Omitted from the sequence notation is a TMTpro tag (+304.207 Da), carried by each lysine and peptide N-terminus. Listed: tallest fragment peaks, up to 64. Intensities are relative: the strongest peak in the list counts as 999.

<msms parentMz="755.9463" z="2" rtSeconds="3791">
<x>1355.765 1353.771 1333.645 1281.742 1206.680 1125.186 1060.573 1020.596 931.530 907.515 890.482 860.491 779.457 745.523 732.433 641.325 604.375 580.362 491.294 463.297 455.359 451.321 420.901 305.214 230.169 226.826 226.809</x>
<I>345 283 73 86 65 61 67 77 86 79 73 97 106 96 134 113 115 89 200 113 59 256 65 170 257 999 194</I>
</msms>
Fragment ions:
451.321 y1
491.294 b1
305.214 tag ion
732.433 b3
604.375 b2
463.297 a1
779.457 y4
860.491 b4
580.362 y2
931.530 b5
907.515 y5
1020.596 y6
890.482 y5-NH3
1060.573 b6
Likeliest peptide: WLQQAEK
ID confidence: very high, 99%
Runners-up: none
PTMs: only the fixed ones
Molecular formula: C57[13C]14H113N13[15N]4O18
Calculated monoisotopic mass: 1509.8801 Da
Precursor mass error: -1.3 ppm
Backbone bonds with an ion: 6 of 6
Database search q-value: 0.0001
Observed mass: 1509.878 Da
Order not shown by the fragments: none

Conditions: For digestion, trypsin was used. Measurements were performed with Orbitrap Fusion Lumos as the instrument.